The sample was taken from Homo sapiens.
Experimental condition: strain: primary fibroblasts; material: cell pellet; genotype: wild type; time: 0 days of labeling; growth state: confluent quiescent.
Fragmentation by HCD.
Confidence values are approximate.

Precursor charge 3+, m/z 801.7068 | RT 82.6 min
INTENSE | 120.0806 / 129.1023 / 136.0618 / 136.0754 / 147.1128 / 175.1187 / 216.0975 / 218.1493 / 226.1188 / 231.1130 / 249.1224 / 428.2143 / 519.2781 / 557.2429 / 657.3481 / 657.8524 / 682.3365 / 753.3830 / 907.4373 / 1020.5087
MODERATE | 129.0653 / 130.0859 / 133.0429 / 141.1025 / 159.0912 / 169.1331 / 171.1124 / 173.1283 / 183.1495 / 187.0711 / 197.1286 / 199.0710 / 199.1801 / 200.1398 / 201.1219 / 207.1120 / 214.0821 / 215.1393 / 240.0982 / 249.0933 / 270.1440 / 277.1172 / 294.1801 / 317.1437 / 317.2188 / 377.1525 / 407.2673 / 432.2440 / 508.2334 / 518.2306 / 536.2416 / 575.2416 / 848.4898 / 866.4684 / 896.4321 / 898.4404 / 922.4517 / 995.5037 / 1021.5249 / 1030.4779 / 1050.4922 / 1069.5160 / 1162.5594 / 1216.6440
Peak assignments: y1 147.1128; y2 218.1493; y3 317.2188; y4 432.2440; y5 519.2781; y6 682.3365; y7 753.3830; y8 866.4684; y9 995.5037; b2 277.1172; y1-H2O 129.1023; y1-NH3 130.0859; y2-H2O 200.1398; y2-NH3 201.1219; b5-H2O 575.2416; a2 249.1224; internal-TNT 317.1437; internal-PSDK 428.2143; imm F 120.0806; imm C(cam) 133.0429; imm Y 136.0754
Candidate: EFTNTC(cam)PSDKEVEIAYSDVAK
Posterior probability: 0.99
PTMs: carbamidomethylation on C6; Error: +1.6 ppm; Share of listed intensity explained: 49%; Protein match: Chloride intracellular channel protein 4 (CLIC4, Q9Y696); Neutral mass: 2402.099 Da; Residues the ladder does not order: E1-F2, T3-V12